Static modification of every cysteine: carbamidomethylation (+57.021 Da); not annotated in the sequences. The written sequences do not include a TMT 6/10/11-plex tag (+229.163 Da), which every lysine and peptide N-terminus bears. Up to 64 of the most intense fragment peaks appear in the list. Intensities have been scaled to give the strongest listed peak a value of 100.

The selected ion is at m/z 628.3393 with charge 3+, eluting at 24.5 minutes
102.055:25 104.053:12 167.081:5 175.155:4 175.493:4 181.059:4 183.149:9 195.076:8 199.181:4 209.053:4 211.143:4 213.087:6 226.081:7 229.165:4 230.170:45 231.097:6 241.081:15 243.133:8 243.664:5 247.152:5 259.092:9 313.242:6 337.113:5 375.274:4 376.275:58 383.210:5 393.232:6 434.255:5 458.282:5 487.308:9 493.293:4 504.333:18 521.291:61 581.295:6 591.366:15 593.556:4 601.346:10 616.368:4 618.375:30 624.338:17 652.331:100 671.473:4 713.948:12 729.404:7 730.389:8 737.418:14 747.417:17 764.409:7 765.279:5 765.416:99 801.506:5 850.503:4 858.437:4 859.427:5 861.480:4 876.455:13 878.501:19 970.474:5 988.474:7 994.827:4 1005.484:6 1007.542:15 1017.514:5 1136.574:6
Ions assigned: immonium E 102.055; immonium M 104.053; cleaved tag 230.170; int. EE-CO 231.097; int. EE-H2O 241.081; int. IE 243.133; int. EE 259.092; y(1) 376.275; b(1) 393.232; y(2)-NH3 487.308; a(2) 493.293; y(2) 504.333; b(2) 521.291; y(3)-NH3 601.346; y(3) 618.375; a(3) 624.338; b(3) 652.331; y(4)-H2O 729.404; y(4)-NH3 730.389; a(4) 737.418; y(4) 747.417; b(4) 765.416; a(5) 850.503; y(5)-NH3 859.427; y(5) 876.455; b(5) 878.501; y(6)-NH3 988.474; b(6) 1007.542; b(7) 1136.574
Hits:
1. YQMLIEEENQK (firm, 99%)
Modifications: only the fixed ones
Calculated monoisotopic mass: 1881.9912 Da
Precursor error: +2.6 ppm
Share of listed intensity explained: 77%
Bonds covered: 10 of 10
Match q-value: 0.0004
Neutral mass: 1881.996 Da
Residues the ladder does not order: none

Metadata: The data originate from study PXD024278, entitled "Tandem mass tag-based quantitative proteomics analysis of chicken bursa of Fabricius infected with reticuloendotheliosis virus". Organism of origin: Gallus gallus. Sample details: strain: specific-pathogen-free chicken; material: bursa of Fabricius; fraction: 5. The sample was digested using trypsin. Instrument: Q Exactive Plus, HCD.